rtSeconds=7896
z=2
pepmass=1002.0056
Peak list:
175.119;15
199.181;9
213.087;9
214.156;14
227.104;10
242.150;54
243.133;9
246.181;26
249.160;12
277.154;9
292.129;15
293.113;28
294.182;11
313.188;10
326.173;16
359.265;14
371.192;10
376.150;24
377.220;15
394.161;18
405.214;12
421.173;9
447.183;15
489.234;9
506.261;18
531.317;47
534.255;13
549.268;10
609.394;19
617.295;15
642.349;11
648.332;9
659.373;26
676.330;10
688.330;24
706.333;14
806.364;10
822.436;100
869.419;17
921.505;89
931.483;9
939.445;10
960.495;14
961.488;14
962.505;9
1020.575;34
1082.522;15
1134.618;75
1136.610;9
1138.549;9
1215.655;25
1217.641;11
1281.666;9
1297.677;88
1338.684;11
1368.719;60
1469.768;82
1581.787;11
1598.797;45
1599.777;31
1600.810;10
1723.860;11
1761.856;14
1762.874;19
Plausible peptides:
1. AGIYETAYNVVYQGDIVK 99%
Error: -4.0 ppm
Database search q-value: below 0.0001
Source protein: Chromosome partition protein Smc (smc, O66878)
Organism: Aquifex aeolicus
Measured neutral mass: 2001.997 Da
Order not fixed by the main ion series: A1-I3, G14-D15, V17-K18
Annotated peaks: 822.44 is y7, 921.51 is y8, 1297.68 is y11, 1469.77 is y13, 1134.62 is y10, 1368.72 is y12, 242.15 is b3, 531.32 is y5, 1598.80 is y14, 1020.58 is y9, 293.11 is internal-YE, 246.18 is y2, 659.37 is y6, 376.15 is internal-YET-H2O, 688.33 is b7-H2O, 506.26 is a5, 394.16 is internal-YET, 292.13 is internal-YQ, 377.22 is a4, 1082.52 is b10, 617.30 is b6-H2O, 1761.86 is y15, 359.27 is y3, 214.16 is a3, 706.33 is b7, 534.26 is b5, 249.16 is internal-IY-CO, 405.21 is b4, 642.35 is y6-NH3, 1581.79 is y14-NH3, 313.19 is internal-NVV, 277.15 is internal-IY

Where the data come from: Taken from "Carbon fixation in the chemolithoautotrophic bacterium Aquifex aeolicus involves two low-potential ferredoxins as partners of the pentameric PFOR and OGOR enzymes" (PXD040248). organism=Aquifex aeolicus. Protein digestion was performed with trypsin. Mass spectrometer Q Exactive, fragmentation HCD.